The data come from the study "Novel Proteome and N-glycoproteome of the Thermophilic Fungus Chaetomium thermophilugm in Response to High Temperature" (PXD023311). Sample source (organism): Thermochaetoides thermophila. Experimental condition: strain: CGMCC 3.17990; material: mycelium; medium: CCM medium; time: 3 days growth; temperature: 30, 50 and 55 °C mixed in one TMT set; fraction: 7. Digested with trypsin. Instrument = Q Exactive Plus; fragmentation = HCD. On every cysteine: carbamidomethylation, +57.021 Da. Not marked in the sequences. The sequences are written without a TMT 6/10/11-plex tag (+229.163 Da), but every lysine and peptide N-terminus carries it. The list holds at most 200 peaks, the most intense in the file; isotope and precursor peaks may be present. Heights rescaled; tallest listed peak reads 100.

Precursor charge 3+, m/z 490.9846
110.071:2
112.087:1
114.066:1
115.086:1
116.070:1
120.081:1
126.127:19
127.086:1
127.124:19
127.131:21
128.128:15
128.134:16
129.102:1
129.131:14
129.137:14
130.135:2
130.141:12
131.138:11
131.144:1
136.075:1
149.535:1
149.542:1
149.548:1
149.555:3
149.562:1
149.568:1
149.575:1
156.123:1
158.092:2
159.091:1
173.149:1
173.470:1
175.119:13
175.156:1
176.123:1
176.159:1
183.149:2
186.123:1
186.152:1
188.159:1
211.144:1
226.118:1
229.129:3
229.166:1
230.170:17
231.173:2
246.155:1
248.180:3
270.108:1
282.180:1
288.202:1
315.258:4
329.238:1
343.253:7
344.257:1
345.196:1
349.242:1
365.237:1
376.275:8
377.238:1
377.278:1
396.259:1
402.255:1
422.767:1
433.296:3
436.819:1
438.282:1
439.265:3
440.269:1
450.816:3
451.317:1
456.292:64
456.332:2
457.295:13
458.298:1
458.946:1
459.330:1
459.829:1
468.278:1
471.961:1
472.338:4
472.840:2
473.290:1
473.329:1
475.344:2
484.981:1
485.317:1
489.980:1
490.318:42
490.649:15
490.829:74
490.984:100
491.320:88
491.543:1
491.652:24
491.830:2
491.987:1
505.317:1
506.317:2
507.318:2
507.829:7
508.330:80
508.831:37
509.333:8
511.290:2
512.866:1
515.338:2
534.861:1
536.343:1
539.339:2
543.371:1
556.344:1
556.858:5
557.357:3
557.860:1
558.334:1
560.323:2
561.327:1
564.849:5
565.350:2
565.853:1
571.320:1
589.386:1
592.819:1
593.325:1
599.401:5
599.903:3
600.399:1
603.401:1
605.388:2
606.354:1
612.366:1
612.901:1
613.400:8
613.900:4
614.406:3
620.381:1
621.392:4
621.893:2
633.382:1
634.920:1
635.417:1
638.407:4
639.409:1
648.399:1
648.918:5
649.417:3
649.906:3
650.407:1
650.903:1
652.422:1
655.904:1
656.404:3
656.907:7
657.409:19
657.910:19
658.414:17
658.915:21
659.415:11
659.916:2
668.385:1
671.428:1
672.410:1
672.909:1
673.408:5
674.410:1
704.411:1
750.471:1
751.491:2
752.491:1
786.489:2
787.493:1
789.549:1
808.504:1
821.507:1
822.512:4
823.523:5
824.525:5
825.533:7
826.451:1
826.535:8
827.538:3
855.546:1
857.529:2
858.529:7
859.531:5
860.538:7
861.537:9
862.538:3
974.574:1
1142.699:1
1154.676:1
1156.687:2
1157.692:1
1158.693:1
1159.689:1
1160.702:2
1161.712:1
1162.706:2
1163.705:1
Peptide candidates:
#1 ILSKDPIAR: secure
Formula: C61[13C]8H121N15[15N]2O17 | Precursor error: -1.1 ppm | Intensity explained: 60% | Cleavages seen: 8 of 8 | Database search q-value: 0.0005 | Source protein: DNA-directed RNA polymerases I, II, and III subunit RPABC1 (CTHT_0030140, G0S3P6) | Species: Chaetomium thermophilum | Observed mass: 1469.932 Da
Fragment matches: 112.087 imm R-NH3, 126.127 tag reporter, 127.124 tag reporter, 127.131 tag reporter, 128.128 tag reporter, 128.134 tag reporter, 129.131 tag reporter, 129.137 tag reporter, 130.135 tag reporter, 130.141 tag reporter, 131.138 tag reporter, 131.144 tag reporter, 158.092 y_1-NH3, 175.119 y_1, 176.123 y_1 iso1, 183.149 internal PI-CO, 211.144 internal PI, 229.129 y_2-NH3, 230.170 tag ion, 231.173 tag ion iso1, 246.155 y_2, 282.180 internal PIA, 315.258 a_1, 343.253 b_1, 344.257 b_1 iso1, 438.282 y_4-H2O, 439.265 y_4-NH3, 440.269 y_4-NH3 iso1, 450.816 b_4(2+), 451.317 b_4(2+) iso1, 456.292 y_4, 456.332 b_2, 457.295 y_4 iso1, 458.298 y_4 iso2, 473.290 internal KD, 484.981 precursor-H2O(3+), 485.317 precursor-H2O(3+) iso1, 490.984 precursor(3+), 491.320 precursor(3+) iso1, 491.652 precursor(3+) iso2, 491.987 precursor(3+) iso3, 508.330 b_5(2+), 508.831 b_5(2+) iso1, 509.333 b_5(2+) iso2, 543.371 b_3, 556.858 b_6(2+), 557.357 b_6(2+) iso1, 557.860 b_6(2+) iso2, 560.323 internal SKD, 561.327 internal SKD iso1, 564.849 y_8(2+), 565.350 y_8(2+) iso1, 565.853 y_8(2+) iso2, 571.320 y_5, 613.400 b_7(2+), 613.900 b_7(2+) iso1, 614.406 b_7(2+) iso2, 648.918 b_8(2+), 649.417 b_8(2+) iso1, 673.408 internal LSKD, 674.410 internal LSKD iso1